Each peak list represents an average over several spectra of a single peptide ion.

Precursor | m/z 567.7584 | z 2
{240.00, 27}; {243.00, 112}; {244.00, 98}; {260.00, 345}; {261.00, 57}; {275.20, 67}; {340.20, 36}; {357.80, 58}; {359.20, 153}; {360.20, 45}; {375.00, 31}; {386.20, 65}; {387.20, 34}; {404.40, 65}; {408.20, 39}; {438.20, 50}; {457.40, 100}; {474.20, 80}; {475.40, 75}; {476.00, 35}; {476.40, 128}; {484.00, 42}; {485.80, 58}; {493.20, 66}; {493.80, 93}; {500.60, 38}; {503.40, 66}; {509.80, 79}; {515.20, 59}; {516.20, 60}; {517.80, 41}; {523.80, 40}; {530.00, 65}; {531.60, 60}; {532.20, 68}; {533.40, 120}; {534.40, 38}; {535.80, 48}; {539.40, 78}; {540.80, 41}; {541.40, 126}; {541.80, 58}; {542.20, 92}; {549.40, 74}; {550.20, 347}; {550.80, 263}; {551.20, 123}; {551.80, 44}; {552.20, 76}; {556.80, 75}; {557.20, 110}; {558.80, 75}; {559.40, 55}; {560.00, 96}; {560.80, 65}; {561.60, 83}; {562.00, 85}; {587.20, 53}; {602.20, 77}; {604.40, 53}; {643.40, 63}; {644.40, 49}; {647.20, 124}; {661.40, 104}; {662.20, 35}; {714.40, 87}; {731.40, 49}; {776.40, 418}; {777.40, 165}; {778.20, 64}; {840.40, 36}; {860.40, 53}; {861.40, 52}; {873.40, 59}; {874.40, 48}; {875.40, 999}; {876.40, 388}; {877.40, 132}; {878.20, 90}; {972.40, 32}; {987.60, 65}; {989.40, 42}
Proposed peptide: MQVDQEEQK
Confidence: 0.99
PTMs: none | Elemental formula: C45H75N13O19S | Monoisotopic mass: 1133.5023 Da | Matched intensity: 43% | Residues whose order the peaks leave open: M1-Q2, Q8-K9
Peak annotations:
243.00,b2-17
260.00,b2
275.20,y2
359.20,b3
360.20,b3 isotope
386.20,y3-18
474.20,b4
533.40,y4
534.40,y4 isotope
602.20,b5
643.40,y5-18
661.40,y5
714.40,b6-17
731.40,b6
776.40,y6
777.40,y6 isotope
860.40,b7
875.40,y7
876.40,y7 isotope

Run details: The origin of the sample is Danio rerio. Fragmented by CID. Fragments were measured at unit resolution, so match them within 0.5 m/z.